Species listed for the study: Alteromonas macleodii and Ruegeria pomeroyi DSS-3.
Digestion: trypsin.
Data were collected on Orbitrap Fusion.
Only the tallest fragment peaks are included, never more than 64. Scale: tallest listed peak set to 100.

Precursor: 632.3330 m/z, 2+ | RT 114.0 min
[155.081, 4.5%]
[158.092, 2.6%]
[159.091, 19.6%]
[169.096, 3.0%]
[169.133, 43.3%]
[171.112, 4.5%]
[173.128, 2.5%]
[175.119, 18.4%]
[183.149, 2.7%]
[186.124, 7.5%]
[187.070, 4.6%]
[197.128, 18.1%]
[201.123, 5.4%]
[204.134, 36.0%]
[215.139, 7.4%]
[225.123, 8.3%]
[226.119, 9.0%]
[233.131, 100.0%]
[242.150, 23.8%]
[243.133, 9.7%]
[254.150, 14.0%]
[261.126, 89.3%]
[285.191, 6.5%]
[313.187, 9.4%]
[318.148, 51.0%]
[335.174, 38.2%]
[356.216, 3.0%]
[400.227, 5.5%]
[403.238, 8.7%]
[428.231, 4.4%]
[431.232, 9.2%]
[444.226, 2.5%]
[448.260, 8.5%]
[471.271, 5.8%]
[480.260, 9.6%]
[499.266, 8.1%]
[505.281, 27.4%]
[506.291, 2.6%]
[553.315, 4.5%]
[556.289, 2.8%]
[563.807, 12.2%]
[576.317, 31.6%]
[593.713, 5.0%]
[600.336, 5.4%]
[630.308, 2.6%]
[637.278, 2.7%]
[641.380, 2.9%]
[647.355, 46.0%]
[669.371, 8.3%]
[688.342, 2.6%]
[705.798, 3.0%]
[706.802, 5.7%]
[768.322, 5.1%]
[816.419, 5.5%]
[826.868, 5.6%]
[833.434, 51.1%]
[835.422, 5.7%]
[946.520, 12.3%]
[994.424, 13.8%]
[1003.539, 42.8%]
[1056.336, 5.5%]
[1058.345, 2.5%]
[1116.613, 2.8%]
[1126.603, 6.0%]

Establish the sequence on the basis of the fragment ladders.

A neutral mass of 1262.651 Da follows from the precursor at m/z 632.3330 with charge 2+.

Reading from the C-terminal end, the y series starts at water plus a proton (19.018):
y2 204.134: +185.116 = a gap that could be G + K
y3 335.174: +131.040 = M
y4 448.260: +113.086 = L/I
y5 505.281: +57.021 = G
y6 576.317: +71.036 = A
y7 647.355: +71.038 = A
y8 833.434: +186.079 = W
y9 946.520: +113.086 = L/I
y10 1003.539: +57.019 = G
y11 1116.613: +113.074 = L/I
Delta (MH+ - last y): 147.05 = M(+15.99)

b ladder, read from the N-terminal end, beginning with a proton (1.007):
b2 261.126: +260.119 = a gap that could be L/I + M(+15.99), or P + Y
b3 318.148: +57.022 = G
b4 431.232: +113.084 = L/I
b6 688.342: +257.110 = a gap that could be A + W, or E + Q

Sequence with mass gaps: M(ox)LGLWAAGLM(185.116 Da). Mass does not tell L from I, so L stands for either.

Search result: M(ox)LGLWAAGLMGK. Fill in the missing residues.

185.116 Da is GK, whose residues add up to 185.116.
Whole peptide: calculated 1262.652 Da, measured 1262.651.

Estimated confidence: high
Peak labels: immonium W 159.09; int LG 171.11; y2-H2O+ 186.12; b2-CH4SO+ 197.13; y2+ 204.13; a2+ 233.13; int AGL 242.15; b3-CH4SO+ 254.15; b2+ 261.13; int AAGL 313.19; b3+ 318.15; y3+ 335.17; a4+ 403.24; int GLWA 428.23; b4+ 431.23; y4+ 448.26; y5+ 505.28; b5-CH4SO+ 553.32; y6+ 576.32; p-CH4SO++ 600.34; y7+ 647.36; b6+ 688.34; y8+ 833.43; y9+ 946.52; y10+ 1003.54; y11+ 1116.61